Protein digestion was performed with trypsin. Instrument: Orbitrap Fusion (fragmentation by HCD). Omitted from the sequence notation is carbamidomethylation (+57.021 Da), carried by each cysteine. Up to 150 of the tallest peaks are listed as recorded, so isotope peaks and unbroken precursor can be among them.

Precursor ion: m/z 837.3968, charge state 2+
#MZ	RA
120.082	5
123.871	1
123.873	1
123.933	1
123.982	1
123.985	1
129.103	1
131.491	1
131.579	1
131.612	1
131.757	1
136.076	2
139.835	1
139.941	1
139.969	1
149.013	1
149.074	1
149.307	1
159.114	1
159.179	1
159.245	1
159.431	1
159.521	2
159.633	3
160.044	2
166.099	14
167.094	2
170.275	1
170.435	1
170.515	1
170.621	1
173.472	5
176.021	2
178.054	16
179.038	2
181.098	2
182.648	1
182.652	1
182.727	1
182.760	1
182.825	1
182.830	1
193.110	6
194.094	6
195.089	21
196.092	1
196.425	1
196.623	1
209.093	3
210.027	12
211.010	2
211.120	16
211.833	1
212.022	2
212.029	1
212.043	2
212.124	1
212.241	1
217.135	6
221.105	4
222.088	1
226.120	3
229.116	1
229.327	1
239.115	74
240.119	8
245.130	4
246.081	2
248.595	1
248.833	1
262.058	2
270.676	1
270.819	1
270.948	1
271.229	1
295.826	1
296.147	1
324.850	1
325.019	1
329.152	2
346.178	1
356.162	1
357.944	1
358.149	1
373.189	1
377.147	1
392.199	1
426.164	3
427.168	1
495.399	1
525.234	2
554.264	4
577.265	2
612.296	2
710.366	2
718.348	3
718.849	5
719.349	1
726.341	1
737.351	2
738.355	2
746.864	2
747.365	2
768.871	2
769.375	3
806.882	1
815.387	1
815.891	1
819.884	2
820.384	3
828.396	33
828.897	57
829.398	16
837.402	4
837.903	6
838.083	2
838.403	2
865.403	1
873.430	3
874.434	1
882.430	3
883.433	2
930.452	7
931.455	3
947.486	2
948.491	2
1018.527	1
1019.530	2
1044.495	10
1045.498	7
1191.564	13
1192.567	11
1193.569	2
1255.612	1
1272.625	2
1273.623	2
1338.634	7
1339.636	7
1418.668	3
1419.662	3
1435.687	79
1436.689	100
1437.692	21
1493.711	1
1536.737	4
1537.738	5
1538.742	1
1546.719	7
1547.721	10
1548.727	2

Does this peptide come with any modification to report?
The answer is no.

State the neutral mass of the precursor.
Neutral mass = 2 × (m/z − 1.00728) = 1672.779 Da.

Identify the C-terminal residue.
Tyrosine, i.e. Y.

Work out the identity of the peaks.
y2 +FY (329.152) | y4 +PQ (554.264) | y5 +R (710.366) | y6 +Y (873.430) | y7 +G (930.452) | y8 +N (1044.495) | y9 +F (1191.564) | y10 +F (1338.634) | y11 +P (1435.687) | y11^2 (718.348) | y12 +T (1536.737) | y12^2 (768.871) | b2 +HT (239.115) | b12^2 (746.864) | y11-17 (1418.668) | b2-18 (221.105) | b5-18 (612.296) | b6-18 (726.341) | b12-17^2 (738.355) | a2 (211.120) | p-18^2 (828.396) | p^2 (837.402) | PF-28 internal (217.135) | PQ internal (226.120) | PF internal (245.130) | TPF internal (346.178) | PQF internal (373.189) | PFF internal (392.199) | imm(F) (120.082) | imm(Y) (136.076) | b2 13C (240.119) | y11^2 13C (718.849) | y11^2 13C2 (719.349) | b12^2 13C (747.365) | y12^2 13C (769.375) | p-18^2 13C (828.897) | p-18^2 13C2 (829.398) | p^2 13C (837.903) | p^2 13C2 (838.403) | y6 13C (874.434) | y7 13C (931.455) | y8 13C (1045.498) | y9 13C (1192.567) | y9 13C2 (1193.569) | y10 13C (1339.636) | y11-17 13C (1419.662) | y11 13C (1436.689) | y11 13C2 (1437.692) | y12 13C (1537.738) | y12 13C2 (1538.742)

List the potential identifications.
  HTPFFNGYRPQFY, 0.99

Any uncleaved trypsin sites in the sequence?
Count: 0.

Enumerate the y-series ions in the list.
y2, y4, y5, y6, y7, y8, y9, y10, y11 and y12.